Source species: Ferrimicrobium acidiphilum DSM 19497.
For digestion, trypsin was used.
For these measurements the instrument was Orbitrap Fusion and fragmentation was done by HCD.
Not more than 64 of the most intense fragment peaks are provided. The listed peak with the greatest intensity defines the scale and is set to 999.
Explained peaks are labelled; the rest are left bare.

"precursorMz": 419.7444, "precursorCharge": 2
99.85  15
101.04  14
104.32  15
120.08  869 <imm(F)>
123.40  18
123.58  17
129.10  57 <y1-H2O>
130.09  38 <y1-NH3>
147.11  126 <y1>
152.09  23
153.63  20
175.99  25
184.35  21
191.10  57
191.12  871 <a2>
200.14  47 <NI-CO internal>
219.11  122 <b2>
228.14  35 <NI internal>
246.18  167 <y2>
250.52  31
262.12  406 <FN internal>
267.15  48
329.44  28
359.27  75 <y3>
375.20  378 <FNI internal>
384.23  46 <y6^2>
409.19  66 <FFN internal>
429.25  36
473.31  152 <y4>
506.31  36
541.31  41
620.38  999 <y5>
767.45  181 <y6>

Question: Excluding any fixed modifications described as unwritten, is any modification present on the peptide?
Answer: No modifications to list.

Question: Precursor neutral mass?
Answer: Computed: 837.474 Da. Method: (m/z − 1.00728) × 2.

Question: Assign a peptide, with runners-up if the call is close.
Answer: AFFNIVK, probability 99%

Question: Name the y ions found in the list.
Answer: y1, y2, y3, y4, y5 and y6.

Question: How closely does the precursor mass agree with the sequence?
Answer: We calculate m/z 419.7447, so the error is -0.7 ppm.